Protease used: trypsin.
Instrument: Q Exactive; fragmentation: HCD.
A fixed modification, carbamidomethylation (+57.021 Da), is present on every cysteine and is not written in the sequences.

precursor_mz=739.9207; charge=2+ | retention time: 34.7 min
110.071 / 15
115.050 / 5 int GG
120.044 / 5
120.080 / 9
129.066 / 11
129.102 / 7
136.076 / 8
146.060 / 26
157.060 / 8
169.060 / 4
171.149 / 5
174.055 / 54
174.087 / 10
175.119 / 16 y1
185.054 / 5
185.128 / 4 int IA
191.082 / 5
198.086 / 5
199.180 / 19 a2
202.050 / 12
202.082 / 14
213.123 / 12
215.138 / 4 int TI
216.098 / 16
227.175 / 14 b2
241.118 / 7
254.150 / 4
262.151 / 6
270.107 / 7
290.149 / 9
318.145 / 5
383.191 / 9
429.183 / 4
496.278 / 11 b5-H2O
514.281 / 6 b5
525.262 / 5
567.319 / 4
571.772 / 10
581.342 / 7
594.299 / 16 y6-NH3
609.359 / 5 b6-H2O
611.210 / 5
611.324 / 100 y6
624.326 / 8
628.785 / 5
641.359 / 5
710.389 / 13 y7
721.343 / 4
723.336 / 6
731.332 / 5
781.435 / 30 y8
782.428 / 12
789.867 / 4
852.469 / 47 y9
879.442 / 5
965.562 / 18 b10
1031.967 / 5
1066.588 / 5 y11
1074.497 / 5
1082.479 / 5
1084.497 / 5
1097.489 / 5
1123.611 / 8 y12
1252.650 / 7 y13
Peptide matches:
- LIEGTIAAVPPQGGR - firm
Modified residues: none
Molecular formula: C65H111N19O20
Monoisotopic mass: 1477.8253 Da
Error: +1.1 ppm
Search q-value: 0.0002
Neutral mass: 1477.827 Da